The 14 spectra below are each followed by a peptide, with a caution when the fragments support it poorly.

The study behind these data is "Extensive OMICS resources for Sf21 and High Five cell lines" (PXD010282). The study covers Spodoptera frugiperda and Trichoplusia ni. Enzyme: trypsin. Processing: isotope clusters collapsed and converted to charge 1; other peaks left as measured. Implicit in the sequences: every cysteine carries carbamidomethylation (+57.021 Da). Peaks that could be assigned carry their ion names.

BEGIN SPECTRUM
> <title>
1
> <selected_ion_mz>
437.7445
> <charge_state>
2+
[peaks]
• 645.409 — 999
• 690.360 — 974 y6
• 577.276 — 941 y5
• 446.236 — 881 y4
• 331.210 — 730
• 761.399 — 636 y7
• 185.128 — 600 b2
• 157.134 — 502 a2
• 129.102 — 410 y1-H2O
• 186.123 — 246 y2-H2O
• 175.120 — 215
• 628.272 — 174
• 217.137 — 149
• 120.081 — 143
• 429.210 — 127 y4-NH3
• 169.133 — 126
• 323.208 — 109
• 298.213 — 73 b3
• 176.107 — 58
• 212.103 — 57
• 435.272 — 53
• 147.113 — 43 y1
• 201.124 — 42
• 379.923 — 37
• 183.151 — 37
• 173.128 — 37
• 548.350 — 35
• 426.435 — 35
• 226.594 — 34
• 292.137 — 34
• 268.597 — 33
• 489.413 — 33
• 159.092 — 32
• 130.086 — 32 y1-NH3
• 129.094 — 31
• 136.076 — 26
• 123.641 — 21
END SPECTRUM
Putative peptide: IALMQNGK
Confidence in the match: tentative
Other candidates: LALMN(+0.98)GVR, tentative

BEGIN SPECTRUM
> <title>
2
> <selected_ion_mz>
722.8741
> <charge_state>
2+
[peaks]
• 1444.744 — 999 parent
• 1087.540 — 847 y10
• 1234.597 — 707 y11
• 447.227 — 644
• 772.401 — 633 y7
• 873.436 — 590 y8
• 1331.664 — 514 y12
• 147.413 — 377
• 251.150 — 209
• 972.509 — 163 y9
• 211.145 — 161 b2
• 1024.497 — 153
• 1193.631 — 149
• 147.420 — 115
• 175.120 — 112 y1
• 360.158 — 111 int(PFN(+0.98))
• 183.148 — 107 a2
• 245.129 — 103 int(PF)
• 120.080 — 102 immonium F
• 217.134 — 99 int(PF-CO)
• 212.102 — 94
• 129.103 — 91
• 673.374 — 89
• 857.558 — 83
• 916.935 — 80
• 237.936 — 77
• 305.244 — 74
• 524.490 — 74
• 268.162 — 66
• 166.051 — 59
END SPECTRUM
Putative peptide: IPFN(+0.98)VTPGSEQVR
Confidence in the match: firm
Calculated monoisotopic mass: 1443.7358 Da | Error: -1.5 ppm | Protein match: Aconitate hydratase, mitochondrial (LOC113494725, A0A7E5VL02) | Residues the ladder does not order: P7-V12

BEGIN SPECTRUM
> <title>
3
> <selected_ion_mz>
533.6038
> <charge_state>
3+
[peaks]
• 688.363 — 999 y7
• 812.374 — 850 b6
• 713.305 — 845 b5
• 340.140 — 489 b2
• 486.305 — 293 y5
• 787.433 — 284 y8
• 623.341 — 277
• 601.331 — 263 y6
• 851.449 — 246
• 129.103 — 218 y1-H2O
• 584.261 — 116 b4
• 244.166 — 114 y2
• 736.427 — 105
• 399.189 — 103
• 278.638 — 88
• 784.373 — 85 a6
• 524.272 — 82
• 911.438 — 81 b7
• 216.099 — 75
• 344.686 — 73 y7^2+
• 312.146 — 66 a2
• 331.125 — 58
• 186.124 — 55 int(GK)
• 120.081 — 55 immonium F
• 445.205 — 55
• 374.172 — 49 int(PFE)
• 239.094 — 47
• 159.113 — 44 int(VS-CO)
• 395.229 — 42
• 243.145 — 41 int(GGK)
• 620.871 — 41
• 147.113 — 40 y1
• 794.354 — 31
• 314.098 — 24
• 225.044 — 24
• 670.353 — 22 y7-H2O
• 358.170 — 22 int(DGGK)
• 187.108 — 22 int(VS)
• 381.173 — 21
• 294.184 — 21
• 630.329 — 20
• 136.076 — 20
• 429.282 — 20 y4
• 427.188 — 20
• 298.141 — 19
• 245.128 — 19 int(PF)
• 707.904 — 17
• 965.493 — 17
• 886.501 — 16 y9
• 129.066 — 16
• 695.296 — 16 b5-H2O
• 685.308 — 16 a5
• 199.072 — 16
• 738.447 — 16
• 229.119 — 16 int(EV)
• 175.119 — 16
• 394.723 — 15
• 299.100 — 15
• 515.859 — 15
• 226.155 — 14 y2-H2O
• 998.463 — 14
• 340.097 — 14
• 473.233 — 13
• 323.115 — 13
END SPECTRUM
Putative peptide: HW(+15.99)PFEVVSDGGKPK
Confidence in the match: fair

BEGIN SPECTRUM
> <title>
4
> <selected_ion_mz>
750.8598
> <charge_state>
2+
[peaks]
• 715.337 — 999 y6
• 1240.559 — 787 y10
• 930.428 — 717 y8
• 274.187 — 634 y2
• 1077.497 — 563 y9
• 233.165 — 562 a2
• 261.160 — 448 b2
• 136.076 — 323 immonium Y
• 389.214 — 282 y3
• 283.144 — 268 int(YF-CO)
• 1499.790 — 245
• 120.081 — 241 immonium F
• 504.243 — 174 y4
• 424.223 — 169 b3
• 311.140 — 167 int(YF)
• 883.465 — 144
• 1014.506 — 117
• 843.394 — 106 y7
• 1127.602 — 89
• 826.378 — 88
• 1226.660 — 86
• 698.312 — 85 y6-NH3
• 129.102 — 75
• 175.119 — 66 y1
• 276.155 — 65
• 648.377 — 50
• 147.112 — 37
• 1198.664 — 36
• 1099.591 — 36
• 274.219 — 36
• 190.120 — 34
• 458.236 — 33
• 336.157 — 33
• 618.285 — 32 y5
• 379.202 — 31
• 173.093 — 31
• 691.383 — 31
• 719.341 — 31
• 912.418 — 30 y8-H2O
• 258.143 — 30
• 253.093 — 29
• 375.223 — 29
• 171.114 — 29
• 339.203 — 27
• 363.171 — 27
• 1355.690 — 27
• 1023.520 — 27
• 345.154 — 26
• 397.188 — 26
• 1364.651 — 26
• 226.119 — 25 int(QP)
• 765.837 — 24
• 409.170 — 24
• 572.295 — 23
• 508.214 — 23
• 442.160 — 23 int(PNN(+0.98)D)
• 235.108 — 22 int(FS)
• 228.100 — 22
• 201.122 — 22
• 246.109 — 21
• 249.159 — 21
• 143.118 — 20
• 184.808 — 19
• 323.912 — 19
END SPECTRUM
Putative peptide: FIYFSQPNN(+0.98)DVR
Confidence in the match: firm
Calculated monoisotopic mass: 1499.7045 Da | Error: +0.4 ppm | Protein match: Inositol polyphosphate 5-phosphatase K-like isoform X1 (LOC113498844, A0A7E5W2C2) | Residues the ladder does not order: F1-I2

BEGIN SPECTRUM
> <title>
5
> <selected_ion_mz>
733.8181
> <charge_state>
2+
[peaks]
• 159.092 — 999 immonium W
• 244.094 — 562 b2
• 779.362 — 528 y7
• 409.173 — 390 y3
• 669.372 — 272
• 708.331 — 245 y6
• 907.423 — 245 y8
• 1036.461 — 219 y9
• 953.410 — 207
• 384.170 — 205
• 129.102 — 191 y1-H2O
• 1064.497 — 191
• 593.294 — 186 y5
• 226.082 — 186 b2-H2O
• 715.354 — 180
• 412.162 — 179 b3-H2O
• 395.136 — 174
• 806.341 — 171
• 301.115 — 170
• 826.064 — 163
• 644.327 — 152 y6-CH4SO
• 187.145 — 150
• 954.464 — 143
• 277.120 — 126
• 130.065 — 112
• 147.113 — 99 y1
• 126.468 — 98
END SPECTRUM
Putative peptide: ENWEQADALM(+15.99)DK picked at isotope +1
Confidence in the match: firm
Calculated monoisotopic mass: 1464.6191 Da | Protein match: Venom serine carboxypeptidase-like (LOC113494514, A0A7E5VK43) | Residues the ladder does not order: E1-N2, A8-L9, M10-D11

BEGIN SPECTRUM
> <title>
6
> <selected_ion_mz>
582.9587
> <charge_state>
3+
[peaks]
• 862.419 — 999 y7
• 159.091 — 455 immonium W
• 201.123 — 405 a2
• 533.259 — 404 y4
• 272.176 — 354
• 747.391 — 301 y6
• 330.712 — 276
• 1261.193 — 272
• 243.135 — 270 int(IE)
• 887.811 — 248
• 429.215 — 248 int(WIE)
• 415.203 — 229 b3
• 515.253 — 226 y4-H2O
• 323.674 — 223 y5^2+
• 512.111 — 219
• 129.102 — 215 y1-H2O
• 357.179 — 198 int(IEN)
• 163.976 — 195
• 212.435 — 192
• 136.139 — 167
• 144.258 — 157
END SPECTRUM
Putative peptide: EVWIENIDTIEEQK picked at isotope +1
Confidence in the match: good
Calculated monoisotopic mass: 1744.8519 Da | Protein match: Large ribosomal subunit protein uL4m (LOC113497612, A0A7E5VXE2) | Residues the ladder does not order: E1-W3, I4-I7, E11-K14

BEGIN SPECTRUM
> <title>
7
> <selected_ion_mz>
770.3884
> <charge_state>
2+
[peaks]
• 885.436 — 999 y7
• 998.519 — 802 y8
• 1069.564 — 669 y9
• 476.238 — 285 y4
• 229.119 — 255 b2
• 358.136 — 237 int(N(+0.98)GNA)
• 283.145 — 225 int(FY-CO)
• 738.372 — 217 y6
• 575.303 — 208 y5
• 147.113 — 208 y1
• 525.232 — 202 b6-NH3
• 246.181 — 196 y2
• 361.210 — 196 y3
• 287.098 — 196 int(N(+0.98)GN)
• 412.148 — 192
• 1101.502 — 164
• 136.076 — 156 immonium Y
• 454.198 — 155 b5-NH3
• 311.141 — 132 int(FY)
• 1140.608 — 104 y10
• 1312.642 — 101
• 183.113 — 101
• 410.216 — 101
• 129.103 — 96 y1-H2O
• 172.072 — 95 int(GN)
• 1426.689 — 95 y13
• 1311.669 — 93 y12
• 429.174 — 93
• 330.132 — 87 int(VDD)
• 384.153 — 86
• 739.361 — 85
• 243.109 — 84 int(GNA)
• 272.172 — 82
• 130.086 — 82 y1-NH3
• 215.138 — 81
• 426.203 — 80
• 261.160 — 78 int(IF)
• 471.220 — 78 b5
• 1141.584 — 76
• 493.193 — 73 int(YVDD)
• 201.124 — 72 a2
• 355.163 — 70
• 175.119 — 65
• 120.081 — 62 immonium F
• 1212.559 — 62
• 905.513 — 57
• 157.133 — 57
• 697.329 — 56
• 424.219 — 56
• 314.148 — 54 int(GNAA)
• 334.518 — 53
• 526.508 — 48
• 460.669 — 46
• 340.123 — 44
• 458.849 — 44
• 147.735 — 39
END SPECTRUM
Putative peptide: IN(+0.98)GNAAIFYVDDVK
Confidence in the match: firm
Calculated monoisotopic mass: 1538.7617 Da | Error: +0.4 ppm | Protein match: Nuclear RNA export factor 1 (LOC113495664, A0A7E5VQ76) | Residues the ladder does not order: G3-N4

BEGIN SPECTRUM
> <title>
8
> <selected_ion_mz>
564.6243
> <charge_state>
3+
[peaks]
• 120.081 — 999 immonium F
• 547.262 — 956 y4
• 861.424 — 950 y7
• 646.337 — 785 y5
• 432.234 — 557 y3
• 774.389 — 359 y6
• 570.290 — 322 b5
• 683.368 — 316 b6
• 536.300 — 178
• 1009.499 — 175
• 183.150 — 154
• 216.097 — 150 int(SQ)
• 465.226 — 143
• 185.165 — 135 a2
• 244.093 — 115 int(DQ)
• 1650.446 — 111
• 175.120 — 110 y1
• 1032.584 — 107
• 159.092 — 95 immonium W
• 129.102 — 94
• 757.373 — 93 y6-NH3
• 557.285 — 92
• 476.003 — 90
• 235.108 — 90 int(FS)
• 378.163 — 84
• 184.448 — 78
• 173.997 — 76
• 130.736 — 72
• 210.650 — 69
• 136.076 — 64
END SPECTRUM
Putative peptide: VLDQNLFSQVDWAR picked at isotope +1
Confidence in the match: firm
Calculated monoisotopic mass: 1689.8475 Da | Residues the ladder does not order: V1-N5, W12-A13

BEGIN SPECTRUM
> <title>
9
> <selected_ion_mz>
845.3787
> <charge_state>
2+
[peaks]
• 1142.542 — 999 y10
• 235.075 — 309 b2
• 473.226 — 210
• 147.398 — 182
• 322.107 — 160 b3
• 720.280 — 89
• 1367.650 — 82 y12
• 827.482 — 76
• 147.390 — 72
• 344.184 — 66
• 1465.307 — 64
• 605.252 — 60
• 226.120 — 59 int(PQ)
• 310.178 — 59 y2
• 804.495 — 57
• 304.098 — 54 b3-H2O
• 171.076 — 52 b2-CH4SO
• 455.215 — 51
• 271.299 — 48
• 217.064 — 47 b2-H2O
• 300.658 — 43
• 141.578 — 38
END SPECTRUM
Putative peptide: M(+15.99)SSPQPGTDAYDLYK picked at isotope +1
Confidence in the match: good
Calculated monoisotopic mass: 1687.7400 Da | Protein match: Protein wings apart-like isoform X1 (LOC113496351, A0A7E5VST7) | Residues the ladder does not order: M1-S2, P4-Q5, P6-L13, Y14-K15

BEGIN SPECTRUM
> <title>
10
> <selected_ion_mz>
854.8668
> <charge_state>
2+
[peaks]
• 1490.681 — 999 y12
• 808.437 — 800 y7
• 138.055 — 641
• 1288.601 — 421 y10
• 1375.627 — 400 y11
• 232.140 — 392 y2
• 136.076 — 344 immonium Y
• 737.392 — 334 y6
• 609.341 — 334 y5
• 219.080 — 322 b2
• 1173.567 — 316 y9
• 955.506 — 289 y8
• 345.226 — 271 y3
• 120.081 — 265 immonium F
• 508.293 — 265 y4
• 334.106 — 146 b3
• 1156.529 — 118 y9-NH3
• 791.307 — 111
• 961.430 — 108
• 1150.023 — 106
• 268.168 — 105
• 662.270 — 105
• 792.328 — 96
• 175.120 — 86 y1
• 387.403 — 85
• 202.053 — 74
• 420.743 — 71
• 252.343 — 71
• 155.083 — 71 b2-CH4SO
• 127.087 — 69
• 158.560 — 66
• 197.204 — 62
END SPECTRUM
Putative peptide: AM(+15.99)DSDW(+31.99)FAQTYLGR
Confidence in the match: good
Calculated monoisotopic mass: 1707.7199 Da | Error: -0.5 ppm | Residues the ladder does not order: A1-M2

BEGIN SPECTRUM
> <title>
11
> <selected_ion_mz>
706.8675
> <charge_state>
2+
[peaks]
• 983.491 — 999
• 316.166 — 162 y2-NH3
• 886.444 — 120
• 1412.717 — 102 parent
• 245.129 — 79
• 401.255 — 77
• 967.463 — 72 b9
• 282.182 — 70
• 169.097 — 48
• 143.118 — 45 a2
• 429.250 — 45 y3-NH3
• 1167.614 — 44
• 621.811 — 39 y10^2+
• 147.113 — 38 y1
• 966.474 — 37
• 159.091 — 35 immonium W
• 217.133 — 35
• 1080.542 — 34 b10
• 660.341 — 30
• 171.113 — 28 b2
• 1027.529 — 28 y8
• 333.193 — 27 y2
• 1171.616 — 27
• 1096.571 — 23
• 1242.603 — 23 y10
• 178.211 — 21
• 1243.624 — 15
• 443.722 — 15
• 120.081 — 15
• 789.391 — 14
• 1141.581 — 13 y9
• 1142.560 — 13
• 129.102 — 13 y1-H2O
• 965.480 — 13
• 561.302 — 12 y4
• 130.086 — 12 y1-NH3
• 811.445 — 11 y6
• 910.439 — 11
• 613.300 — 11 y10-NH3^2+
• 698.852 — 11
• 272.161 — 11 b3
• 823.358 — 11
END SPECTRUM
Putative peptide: GLTNSEHLDLWK
Confidence in the match: good
Calculated monoisotopic mass: 1411.7096 Da | Error: +7.7 ppm | Protein match: Fanconi anemia group D2 protein (LOC113492902, A0A7E5VDV2) | Residues the ladder does not order: G1-L2, S5-E6, H7-L8
Likely interfering peptide: FPALPPENIGNSR, charge 2, m/z 706.37; its peaks: b2 245.129, y6 660.341, y7 789.391, y8 886.444, y9 983.491, y10 1096.571, y11 1167.614

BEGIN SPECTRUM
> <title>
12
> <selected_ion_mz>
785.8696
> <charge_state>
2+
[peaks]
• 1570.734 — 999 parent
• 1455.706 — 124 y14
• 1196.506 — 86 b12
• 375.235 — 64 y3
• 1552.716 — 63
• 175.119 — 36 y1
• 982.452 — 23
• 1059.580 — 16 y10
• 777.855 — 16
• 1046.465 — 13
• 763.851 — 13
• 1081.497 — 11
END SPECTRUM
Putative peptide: DSTGEASIANLDSLR and a sodium ion in place of a proton (+21.982 Da), position not fixed by the fragments
Confidence in the match: tentative

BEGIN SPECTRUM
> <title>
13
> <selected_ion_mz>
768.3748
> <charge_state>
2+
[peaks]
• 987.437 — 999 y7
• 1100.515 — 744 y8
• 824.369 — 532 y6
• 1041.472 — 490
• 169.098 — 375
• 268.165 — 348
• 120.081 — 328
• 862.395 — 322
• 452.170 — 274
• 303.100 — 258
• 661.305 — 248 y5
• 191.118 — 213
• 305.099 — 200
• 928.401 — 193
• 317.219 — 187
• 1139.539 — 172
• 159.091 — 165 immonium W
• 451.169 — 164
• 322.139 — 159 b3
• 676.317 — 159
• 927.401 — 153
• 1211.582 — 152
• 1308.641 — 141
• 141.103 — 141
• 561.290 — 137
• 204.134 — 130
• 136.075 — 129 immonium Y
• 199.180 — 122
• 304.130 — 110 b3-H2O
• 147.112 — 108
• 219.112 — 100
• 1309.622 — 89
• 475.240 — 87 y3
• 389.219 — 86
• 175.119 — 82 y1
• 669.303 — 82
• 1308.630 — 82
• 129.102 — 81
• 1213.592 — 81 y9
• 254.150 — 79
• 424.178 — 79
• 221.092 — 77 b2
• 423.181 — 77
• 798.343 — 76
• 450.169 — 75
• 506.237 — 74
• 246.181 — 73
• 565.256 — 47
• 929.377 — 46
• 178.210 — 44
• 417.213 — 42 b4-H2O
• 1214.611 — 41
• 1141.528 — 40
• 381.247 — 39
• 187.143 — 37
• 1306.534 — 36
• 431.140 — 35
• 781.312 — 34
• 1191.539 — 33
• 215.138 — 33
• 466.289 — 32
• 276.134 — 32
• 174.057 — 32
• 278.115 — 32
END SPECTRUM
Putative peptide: YGTLLYYGEWNR picked at isotope +1
Confidence in the match: firm
Calculated monoisotopic mass: 1533.7252 Da | Residues the ladder does not order: Y1-G2, G8-E9, W10-N11

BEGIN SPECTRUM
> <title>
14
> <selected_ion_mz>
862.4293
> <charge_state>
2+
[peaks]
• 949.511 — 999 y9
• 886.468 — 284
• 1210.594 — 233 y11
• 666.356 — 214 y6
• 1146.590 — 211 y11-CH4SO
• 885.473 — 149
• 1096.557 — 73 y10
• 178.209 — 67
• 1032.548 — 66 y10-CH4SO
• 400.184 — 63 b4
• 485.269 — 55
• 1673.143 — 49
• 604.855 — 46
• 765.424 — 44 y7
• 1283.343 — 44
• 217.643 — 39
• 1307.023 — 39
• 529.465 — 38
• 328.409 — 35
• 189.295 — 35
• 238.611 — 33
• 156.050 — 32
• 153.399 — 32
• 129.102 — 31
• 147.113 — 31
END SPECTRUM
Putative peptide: LNN(+0.98)GINM(+15.99)PSVGLGTYR picked at isotope +1
Confidence in the match: fair
Other candidates: LN(+0.98)NGINM(+15.99)PSVGLGTYR picked at isotope +1, speculative
Protein match: Uncharacterized protein LOC113495977 (LOC113495977, A0A7E5VRM7)